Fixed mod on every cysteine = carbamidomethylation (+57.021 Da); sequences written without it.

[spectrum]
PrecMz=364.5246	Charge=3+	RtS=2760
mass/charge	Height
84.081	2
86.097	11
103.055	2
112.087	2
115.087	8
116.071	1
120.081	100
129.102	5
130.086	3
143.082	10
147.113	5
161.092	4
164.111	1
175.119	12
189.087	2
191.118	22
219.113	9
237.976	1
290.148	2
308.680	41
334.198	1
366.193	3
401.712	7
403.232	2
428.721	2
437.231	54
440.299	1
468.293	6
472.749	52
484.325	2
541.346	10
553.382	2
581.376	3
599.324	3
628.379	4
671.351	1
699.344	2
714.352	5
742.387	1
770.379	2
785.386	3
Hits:
1. FAAADGRVER (0.99)
Modifications: none; Explained intensity: 82%; Cleavages seen: 7 of 9; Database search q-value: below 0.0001; Source protein: Large ribosomal subunit protein bL31B (rpmE2, P66195); Protein's organism: Staphylococcus aureus; Neutral mass: 1090.552 Da
Ion assignments: 112.087 [immonium R-17], 115.087 [int AA-28], 120.081 [immonium F], 143.082 [int AA], 175.119 [y1], 191.118 [a2], 219.113 [b2], 290.148 [b3], 308.680 [y5^2+], 366.193 [y6^2+], 401.712 [y7^2+], 403.232 [y3], 428.721 [y8-17^2+], 437.231 [y8^2+], 472.749 [y9^2+], 599.324 [y5-17], 714.352 [y6-17], 785.386 [y7-17]

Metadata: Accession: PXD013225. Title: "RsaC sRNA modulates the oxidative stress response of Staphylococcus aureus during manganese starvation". The sample was prepared from Staphylococcus aureus. Experimental condition: material: cytoplasmic proteins; method: label-free nanoLC-MS/MS. Protease: trypsin.